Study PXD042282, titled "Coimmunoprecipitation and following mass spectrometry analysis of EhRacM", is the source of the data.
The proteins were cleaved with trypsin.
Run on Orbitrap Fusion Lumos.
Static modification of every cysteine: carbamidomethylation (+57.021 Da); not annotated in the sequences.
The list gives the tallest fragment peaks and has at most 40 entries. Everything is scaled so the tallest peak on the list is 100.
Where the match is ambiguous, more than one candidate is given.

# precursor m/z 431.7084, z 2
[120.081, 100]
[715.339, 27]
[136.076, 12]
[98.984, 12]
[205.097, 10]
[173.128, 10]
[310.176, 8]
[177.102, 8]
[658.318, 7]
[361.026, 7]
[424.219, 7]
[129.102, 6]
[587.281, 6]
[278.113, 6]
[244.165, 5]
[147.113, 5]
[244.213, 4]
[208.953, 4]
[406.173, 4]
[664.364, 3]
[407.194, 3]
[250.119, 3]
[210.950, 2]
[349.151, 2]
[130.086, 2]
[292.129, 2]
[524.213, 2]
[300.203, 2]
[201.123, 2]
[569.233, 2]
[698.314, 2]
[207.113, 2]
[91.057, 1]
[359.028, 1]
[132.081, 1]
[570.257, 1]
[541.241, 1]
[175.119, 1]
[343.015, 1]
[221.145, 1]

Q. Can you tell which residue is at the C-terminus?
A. Lysine, i.e. K.

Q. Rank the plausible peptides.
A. FGAYNYK
Match probability: 0.99
Alternatives: nothing close

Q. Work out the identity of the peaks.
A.
y1 147.113
y2 310.176
y3 424.219
y4 587.281
y5 658.318
y6 715.339
b2 205.097
y1-H2O 129.102
y1-NH3 130.086
y3-NH3 407.194
y4-NH3 570.257
y6-NH3 698.314
a2 177.102
internal YN-CO 250.119
internal YN 278.113
internal GAY 292.129
internal AYN 349.151
internal GAYN 406.173
F immonium 120.081
Y immonium 136.076

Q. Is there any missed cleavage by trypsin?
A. Count: 0.